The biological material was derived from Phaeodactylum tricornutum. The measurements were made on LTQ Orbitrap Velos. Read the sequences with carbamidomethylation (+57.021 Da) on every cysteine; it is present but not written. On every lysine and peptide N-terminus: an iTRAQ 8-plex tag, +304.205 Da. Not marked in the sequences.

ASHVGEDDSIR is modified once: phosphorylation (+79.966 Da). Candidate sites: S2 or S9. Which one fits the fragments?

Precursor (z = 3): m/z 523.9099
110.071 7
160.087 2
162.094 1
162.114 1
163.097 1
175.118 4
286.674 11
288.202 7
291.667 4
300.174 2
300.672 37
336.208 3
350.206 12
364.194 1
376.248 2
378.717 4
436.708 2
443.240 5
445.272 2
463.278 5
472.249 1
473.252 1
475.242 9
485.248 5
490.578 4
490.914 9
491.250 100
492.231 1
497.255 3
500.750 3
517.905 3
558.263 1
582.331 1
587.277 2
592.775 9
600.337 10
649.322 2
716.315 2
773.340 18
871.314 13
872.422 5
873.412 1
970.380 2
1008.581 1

The modification is on S9: ASHVGEDDS[+79.9663]IR. b3 2+ at 300.672, b4 2+ at 350.206 and y7 at 871.314 can be explained by S9 but not by S2.

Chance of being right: 99%
Assignments:
491.250	precursor-H3PO4 3+
300.672	b3 2+
773.340	y7-H3PO4
871.314	y7
350.206	b4 2+
600.337	b3
592.775	b9-H3PO4 2+
288.202	y2
110.071	imm. H
463.278	b2
443.240	b6 2+
291.667	b3-H2O 2+
175.118	y1
378.717	b5 2+
500.750	b7 2+
517.905	precursor-H2O 3+
970.380	y8
436.708	y8-H3PO4 2+
445.272	b2-H2O
587.277	y5-H3PO4
649.322	b10-H3PO4 2+
716.315	y6-H3PO4
376.248	b1
558.263	b8 2+
472.249	y4-H3PO4
582.331	b3-H2O